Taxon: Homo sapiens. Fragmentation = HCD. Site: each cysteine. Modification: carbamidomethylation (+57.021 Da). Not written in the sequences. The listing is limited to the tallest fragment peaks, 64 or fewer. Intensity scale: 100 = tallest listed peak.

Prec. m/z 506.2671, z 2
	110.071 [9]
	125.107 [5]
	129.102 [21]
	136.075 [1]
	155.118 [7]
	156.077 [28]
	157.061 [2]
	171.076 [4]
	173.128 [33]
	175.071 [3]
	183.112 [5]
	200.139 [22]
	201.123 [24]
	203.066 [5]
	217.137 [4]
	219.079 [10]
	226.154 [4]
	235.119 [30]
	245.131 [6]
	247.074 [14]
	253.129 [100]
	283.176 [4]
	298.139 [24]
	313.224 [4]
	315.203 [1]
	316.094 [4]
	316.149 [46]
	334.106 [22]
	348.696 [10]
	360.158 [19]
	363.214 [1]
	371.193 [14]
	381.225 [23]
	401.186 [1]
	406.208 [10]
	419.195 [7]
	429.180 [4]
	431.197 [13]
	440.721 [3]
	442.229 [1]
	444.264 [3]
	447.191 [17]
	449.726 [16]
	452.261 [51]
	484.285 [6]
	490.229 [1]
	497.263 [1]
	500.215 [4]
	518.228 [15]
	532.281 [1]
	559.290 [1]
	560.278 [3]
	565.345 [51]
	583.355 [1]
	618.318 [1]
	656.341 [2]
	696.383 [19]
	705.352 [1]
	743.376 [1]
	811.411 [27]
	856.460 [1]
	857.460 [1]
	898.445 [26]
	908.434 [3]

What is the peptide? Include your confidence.
LSDMLAKPH
Chance of being right: 99%
Lower-ranked matches: none close

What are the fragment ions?
253.129 is y2; 565.345 is y5; 452.261 is y4; 316.149 is b3; 173.128 is a2; 235.119 is y2-H2O; 156.077 is y1; 811.411 is y7; 898.445 is y8; 201.123 is b2; 298.139 is b3-H2O; 381.225 is y3; 200.139 is int. AK; 334.106 is int. SDM; 360.158 is int. DML; 696.383 is y6; 447.191 is b4; 449.726 is y8 2+; 247.074 is int. DM; 431.197 is int. DMLA; 406.208 is y7 2+; 219.079 is int. DM-CO; 348.696 is y6 2+; 110.071 is Imm-H; 419.195 is a4; 245.131 is int. ML; 203.066 is int. SD; 183.112 is b2-H2O; 429.180 is b4-H2O; 226.154 is int. KP; 217.137 is int. ML-CO; 313.224 is int. LAK; 283.176 is y5 2+; 316.094 is int. SDM-H2O; 444.264 is int. MLAK; 440.721 is y8-H2O 2+; 175.071 is int. SD-CO; 560.278 is b5; 363.214 is y3-H2O; 497.263 is parent-H2O 2+; 857.460 is b8 M+1; 856.460 is b8; 532.281 is a5

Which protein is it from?
Pleckstrin homology domain-containing family G member 5 (PLEKHG5, O94827), residues 477 to 485.

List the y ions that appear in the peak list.
y1, y2, y3, y4, y5, y6, y7 and y8.

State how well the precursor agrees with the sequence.
A theoretical m/z of 506.2682 puts the error at -2.2 ppm.